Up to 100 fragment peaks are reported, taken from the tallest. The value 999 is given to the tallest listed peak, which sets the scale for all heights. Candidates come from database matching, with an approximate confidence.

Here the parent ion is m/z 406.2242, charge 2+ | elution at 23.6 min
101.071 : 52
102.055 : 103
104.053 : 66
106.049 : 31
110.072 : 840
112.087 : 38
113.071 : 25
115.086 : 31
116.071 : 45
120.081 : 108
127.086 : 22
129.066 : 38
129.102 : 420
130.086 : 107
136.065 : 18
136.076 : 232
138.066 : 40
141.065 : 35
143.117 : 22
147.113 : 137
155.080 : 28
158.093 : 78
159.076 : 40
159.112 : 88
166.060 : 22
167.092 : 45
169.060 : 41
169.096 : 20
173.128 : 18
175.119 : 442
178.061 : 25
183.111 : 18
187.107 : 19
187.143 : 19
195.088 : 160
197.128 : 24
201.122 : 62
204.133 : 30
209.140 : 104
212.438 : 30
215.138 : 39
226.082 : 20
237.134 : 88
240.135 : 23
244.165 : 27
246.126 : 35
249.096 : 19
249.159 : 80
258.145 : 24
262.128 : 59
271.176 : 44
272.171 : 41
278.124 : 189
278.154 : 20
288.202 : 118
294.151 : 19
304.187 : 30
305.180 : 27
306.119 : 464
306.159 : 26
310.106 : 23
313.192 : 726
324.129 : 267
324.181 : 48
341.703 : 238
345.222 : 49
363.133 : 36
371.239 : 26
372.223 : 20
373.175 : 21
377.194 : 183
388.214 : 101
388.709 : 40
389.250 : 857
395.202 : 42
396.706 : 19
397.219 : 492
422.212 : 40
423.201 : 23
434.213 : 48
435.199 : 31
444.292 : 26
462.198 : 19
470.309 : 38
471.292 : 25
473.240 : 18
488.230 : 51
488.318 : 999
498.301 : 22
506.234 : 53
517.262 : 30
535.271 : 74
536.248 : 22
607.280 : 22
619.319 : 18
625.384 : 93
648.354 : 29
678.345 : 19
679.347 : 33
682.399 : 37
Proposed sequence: EGHVTLR, probability 99%
Elemental formula: C34H58N12O11
Mass error: -1.2 ppm
Intensity explained: 66%
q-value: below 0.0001
Neutral mass: 810.434 Da
Labelled peaks: 175.12: y1, 288.20: y2, 389.25: y3, 488.32: y4, 313.19: y5^2, 682.40: y6, 341.70: y6^2, 324.13: b3, 423.20: b4, 158.09: y1-NH3, 271.18: y2-NH3, 371.24: y3-H2O, 372.22: y3-NH3, 470.31: y4-H2O, 471.29: y4-NH3, 304.19: y5-H2O^2, 169.06: b2-H2O, 306.12: b3-H2O, 506.23: b5-H2O, 619.32: b6-H2O, 102.06: a1, 159.08: a2, 395.20: a4, 397.22: precursor-H2O^2, 167.09: GH-CO internal, 173.13: VT-CO internal, 183.11: VT-H2O internal, 187.14: TL-CO internal, 195.09: GH internal, 197.13: TL-H2O internal, 201.12: VT internal, 209.14: HV-CO internal, 215.14: TL internal, 237.13: HV internal, 110.07: immonium H, 112.09: immonium R-NH3

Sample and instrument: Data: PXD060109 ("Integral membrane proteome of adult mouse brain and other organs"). The analysed material came from Mus musculus. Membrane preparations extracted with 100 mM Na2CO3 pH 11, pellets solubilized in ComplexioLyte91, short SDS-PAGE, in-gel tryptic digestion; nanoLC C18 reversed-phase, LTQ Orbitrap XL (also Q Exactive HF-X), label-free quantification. Recorded for this sample: genotype: wild type; material: lung; extract: integral membrane fraction (carbonate-extracted); time: adult. Digested with trypsin.